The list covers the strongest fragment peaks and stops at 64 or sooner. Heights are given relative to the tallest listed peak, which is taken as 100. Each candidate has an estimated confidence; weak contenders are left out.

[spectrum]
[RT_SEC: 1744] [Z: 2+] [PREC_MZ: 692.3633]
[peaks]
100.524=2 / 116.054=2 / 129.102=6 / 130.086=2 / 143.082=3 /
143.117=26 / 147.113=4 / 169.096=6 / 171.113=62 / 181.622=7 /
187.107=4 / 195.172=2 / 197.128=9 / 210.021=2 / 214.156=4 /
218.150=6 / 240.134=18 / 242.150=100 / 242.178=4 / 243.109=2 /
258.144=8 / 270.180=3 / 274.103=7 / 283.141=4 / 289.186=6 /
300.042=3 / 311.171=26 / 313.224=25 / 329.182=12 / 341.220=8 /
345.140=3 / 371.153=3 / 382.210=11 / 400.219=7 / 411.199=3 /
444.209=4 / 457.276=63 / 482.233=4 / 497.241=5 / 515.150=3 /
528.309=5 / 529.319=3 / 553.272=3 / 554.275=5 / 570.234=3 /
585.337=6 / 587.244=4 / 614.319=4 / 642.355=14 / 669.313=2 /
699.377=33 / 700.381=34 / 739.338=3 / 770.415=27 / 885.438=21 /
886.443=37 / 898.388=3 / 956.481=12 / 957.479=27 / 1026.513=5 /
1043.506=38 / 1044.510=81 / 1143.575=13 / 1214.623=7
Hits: {"VAAVSADAGGGAPAAAK": 0.99}
Modified residues: none; Explained intensity: 65%; Cleavages seen: 14 of 16; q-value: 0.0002; Peptide ends: one end was not made by the enzyme
Assigned peaks: 129.102 y1-H2O, 130.086 y1-NH3, 143.082 internal AA, 143.117 a2, 147.113 y1, 169.096 internal AP, 171.113 b2, 187.107 internal VS, 214.156 a3, 218.150 y2, 240.134 internal APA, 242.150 b3, 243.109 internal AGGG, 258.144 internal AVS, 274.103 internal SAD, 283.141 internal GGAP, 289.186 y3, 311.171 internal APAA, 313.224 a4, 329.182 internal AAVS, 341.220 b4, 345.140 internal SADA, 457.276 y5, 528.309 y6, 585.337 y7, 614.319 b7, 642.355 y8, 699.377 y9, 770.415 y10, 885.438 y11, 956.481 y12, 1043.506 y13

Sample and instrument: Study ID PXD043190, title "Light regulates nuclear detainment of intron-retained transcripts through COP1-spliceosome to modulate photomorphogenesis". Sample organism: Arabidopsis thaliana. Recorded for this sample: genotype: DCS2 overexpression (YFP tag); treatment: immunoprecipitation bait DCS2 (YFP tag). The protease used was trypsin. Fragmentation by HCD; spectra measured on Orbitrap Fusion.